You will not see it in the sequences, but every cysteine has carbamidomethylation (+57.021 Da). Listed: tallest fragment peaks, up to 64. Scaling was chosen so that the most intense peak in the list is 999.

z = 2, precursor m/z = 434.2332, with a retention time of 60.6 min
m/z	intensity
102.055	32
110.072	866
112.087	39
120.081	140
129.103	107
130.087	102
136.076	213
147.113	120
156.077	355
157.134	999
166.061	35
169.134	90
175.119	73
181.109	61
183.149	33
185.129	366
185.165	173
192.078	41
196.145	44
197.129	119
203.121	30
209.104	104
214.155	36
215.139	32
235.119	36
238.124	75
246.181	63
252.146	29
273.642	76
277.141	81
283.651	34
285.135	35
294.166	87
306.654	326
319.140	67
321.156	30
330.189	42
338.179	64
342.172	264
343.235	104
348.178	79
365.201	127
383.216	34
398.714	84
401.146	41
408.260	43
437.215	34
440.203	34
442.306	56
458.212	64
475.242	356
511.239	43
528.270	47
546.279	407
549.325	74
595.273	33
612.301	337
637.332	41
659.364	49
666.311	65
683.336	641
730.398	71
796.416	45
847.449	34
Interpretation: ALAHRYH
Probability correct: 99%
Molecular formula: C39H58N14O9
Calculated mass: 866.4511 Da
Explained intensity: 65%
Peptide ends: one end was not made by the enzyme
Stretches of unproven order: none
Fragment annotation:
H immonium 110.072
R-NH3 immonium 112.087
Y immonium 136.076
y1 156.077
a2 157.134
int AH-CO 181.109
b2 185.129
int AH 209.104
int HR 294.166
y4++ 306.654
y2 319.140
y5++ 342.172
y6++ 398.714
y3-NH3 458.212
y3 475.242
int AHRY 528.270
b5 549.325
y4-NH3 595.273
y4 612.301
y5-NH3 666.311
y5 683.336
y6 796.416

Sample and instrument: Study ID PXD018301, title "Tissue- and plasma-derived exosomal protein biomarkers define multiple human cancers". Organisms in this study: Homo sapiens and Mus musculus. The study profiles the proteome of exosomes and exomeres from cancer cell lines, tissue explants, plasma and other bodily fluids to find pan-exosome markers and cancer-specific exosomal protein biomarkers. Experimental condition: material: exosomes from cell culture supernatant; extract: sequential ultracentrifugation, tryptic digest. Proteolytic enzyme: trypsin. The data were collected using HCD fragmentation.